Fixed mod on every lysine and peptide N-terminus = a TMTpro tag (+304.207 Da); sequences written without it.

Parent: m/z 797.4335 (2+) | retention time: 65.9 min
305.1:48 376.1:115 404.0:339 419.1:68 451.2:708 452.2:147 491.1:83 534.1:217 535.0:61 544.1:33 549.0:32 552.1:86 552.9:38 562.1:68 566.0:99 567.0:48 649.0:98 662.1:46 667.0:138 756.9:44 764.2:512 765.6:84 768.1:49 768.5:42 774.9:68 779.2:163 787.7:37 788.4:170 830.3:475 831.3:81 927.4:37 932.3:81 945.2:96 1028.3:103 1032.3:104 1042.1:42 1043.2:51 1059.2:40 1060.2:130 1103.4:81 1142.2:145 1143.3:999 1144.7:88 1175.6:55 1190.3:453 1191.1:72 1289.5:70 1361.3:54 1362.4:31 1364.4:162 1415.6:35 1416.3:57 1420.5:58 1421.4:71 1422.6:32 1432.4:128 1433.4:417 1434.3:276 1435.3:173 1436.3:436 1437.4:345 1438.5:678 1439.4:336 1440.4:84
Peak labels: y1 at 451.2; y2 at 566.0; y4 at 830.3; y5 at 945.2; y6 at 1032.3; y7 at 1103.4; y7++ at 552.1; y8 at 1190.3; b1 at 404.0; b2 at 491.1; b3 at 562.1; b5 at 764.2; b7 at 1028.3; b8 at 1143.3; b3-H2O at 544.1; a1 at 376.1; a3 at 534.1; precursor-H2O++ at 788.4; y1 isotope at 452.2; y2 isotope at 567.0; y4 isotope at 831.3; y8 isotope at 1191.1
Best candidate: VSASDYTDK
Posterior probability: 99%
Modifications: only the fixed ones | Calculated monoisotopic mass: 1592.8543 Da | Precursor error: -1.2 ppm | Intensity explained: 50% | Bond coverage: 7 of 8 | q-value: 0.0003

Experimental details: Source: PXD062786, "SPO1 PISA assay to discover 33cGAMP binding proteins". The sample was taken from Bacillus phage SPO1. Recorded for this sample: material: phage-infected cell lysate; extract: soluble protein after heat treatment (PISA); multiplexed conditions: buffer control, 3′3′-cGAMP 200 µM, 3′3′-cGG 200 µM; heat gradient 48–58 °C. Peptides were generated by digestion with trypsin. Fragmentation by CID; spectra measured on Orbitrap Eclipse. MS2 resolution: low (0.5 m/z tolerance).